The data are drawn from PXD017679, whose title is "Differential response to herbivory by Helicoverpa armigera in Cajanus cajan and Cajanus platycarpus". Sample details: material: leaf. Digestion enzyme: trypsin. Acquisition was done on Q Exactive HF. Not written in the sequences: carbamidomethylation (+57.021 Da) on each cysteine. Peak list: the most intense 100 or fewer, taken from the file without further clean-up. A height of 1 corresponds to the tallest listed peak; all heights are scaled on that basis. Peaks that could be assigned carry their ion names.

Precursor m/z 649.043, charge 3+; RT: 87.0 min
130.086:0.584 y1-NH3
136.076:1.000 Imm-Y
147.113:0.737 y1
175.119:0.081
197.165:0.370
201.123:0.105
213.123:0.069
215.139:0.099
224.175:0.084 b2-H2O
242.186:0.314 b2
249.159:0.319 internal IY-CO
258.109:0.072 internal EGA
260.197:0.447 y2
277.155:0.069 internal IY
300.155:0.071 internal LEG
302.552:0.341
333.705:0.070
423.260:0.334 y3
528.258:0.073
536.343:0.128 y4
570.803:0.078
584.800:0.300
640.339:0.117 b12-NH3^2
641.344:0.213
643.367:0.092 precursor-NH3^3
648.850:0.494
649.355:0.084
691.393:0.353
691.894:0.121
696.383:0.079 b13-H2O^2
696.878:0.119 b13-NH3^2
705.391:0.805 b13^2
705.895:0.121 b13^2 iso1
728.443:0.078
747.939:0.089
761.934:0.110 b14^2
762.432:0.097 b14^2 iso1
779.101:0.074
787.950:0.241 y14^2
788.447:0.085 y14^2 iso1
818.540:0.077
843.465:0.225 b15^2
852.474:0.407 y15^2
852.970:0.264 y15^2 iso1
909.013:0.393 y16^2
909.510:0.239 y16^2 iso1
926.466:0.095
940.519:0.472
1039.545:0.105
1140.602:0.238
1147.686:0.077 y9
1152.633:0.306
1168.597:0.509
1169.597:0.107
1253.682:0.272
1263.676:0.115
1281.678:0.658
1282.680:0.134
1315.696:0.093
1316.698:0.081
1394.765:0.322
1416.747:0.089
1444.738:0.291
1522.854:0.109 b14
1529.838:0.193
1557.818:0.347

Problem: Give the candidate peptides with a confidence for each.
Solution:
  KLEGAVEAIRDNLIYLK (confidence 0.99)

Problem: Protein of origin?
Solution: Transmembrane emp24 domain-containing protein 10 (KK1_001381, A0A151SJZ7), residues 156 to 172.

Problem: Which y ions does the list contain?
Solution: y1, y2, y3, y4, y9, y14, y15 and y16.